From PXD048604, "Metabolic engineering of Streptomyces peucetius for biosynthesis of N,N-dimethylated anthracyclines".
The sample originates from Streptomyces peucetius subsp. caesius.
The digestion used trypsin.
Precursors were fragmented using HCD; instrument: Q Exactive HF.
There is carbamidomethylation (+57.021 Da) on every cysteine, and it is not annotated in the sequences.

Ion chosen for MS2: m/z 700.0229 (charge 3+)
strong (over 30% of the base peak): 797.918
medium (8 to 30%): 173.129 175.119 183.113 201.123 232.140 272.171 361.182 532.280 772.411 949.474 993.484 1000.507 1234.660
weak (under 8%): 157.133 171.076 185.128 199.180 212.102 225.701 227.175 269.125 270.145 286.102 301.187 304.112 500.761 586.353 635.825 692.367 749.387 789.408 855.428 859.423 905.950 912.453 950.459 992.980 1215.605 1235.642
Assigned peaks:
* 175.119 = y1
* 232.140 = y2
* 361.182 = y3
* 635.825 = y11^2
* 692.367 = y12^2
* 749.387 = y13^2
* 797.918 = y14^2
* 855.428 = y15^2
* 905.950 = y16^2
* 949.474 = y17^2
* 992.980 = y18^2
* 201.123 = b2
* 912.453 = y8-NH3
* 789.408 = y14-NH3^2
* 183.113 = b2-H2O
* 270.145 = b3-H2O
* 173.129 = a2
* 212.102 = int(PN)
* 286.102 = int(STD-H2O)
* 304.112 = int(STD)
* 993.484 = y18^2 isotope
Candidate: LSSTDPNLQNVPVRTDEGR, confident
Mods: none
Theoretical neutral mass: 2097.0451 Da
Error: +0.9 ppm
Intensity explained: 68%
Cleavages seen: 11 of 18
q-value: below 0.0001
Neutral mass: 2097.047 Da